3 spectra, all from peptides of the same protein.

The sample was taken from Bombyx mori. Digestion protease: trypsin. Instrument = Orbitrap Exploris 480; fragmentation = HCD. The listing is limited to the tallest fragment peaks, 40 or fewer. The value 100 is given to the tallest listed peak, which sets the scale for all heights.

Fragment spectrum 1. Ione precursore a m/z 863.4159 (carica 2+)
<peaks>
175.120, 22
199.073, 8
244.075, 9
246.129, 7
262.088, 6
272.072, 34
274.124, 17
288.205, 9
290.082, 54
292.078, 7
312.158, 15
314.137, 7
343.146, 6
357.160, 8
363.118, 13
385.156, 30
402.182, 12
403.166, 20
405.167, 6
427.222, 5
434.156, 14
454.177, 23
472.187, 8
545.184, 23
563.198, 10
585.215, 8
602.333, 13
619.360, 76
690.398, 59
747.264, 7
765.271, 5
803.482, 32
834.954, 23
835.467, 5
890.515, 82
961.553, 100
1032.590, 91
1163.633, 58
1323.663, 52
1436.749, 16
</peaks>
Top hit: EC[+57.0215]LC[+57.0215]MAASLAPAYLR
Match confidence: very high, 99%
Annotation:
- 175.120: y1
- 288.205: y2
- 619.360: y5
- 690.398: y6
- 803.482: y7
- 890.515: y8
- 961.553: y9
- 1032.590: y10
- 1163.633: y11
- 1323.663: y12
- 1436.749: y13
- 290.082: b2
- 403.166: b3
- 563.198: b4
- 765.271: b6
- 602.333: y5-NH3
- 272.072: b2-H2O
- 385.156: b3-H2O
- 545.184: b4-H2O
- 747.264: b6-H2O
- 262.088: a2
- 246.129: internal C[+57.0215]L-CO
- 274.124: internal C[+57.0215]L
- 292.078: internal C[+57.0215]M
- 363.118: internal C[+57.0215]MA
- 405.167: internal LC[+57.0215]M
- 434.156: internal C[+57.0215]LC[+57.0215]

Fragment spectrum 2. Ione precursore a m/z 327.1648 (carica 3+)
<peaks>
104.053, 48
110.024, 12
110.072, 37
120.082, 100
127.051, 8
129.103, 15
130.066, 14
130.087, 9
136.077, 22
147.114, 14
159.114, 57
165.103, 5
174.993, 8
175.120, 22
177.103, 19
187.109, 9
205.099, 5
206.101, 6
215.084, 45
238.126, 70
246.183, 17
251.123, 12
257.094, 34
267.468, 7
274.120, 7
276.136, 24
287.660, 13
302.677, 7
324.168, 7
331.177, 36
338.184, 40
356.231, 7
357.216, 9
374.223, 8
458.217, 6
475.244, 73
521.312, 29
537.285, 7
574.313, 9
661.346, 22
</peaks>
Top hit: NGFSVHYR
Match confidence: very high, 99%
Annotation:
- 175.120: y1
- 338.184: y2
- 475.244: y3
- 238.126: y3++
- 574.313: y4
- 287.660: y4++
- 661.346: y5
- 331.177: y5++
- 458.217: y3-NH3
- 159.114: internal SV-CO
- 177.103: internal GF-CO
- 187.109: internal SV
- 205.099: internal GF
- 324.168: internal SVH
- 110.072: immonium H
- 120.082: immonium F
- 136.077: immonium Y

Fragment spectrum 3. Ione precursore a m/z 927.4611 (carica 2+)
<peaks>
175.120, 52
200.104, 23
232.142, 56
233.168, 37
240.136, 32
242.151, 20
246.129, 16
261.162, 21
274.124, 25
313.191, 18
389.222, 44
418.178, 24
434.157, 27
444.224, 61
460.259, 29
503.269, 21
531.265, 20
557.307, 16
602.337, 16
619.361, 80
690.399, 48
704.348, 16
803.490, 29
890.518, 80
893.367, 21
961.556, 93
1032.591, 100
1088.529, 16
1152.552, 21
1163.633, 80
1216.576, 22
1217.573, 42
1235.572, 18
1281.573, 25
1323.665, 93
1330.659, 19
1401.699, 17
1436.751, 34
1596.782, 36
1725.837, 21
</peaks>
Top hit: KEC[+57.0215]LC[+57.0215]MAASLAPAYLR
Match confidence: very high, 99%
Annotation:
- 175.120: y1
- 619.361: y5
- 690.399: y6
- 803.490: y7
- 890.518: y8
- 961.556: y9
- 1032.591: y10
- 1163.633: y11
- 1323.665: y12
- 1436.751: y13
- 1596.782: y14
- 1725.837: y15
- 418.178: b3
- 531.265: b4
- 893.367: b7
- 1235.572: b11
- 602.337: y5-NH3
- 240.136: b2-H2O
- 503.269: a4
- 246.129: internal C[+57.0215]L-CO
- 274.124: internal C[+57.0215]L
- 434.157: internal C[+57.0215]LC[+57.0215]

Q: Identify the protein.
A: Heparanase (A0A8R1WL61).

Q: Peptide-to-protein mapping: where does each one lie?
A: KECLCMAASLAPAYLR (60-75), ECLCMAASLAPAYLR (61-75), NGFSVHYR (291-298).

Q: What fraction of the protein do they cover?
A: The covered part amounts to 24 of 698 residues (3%).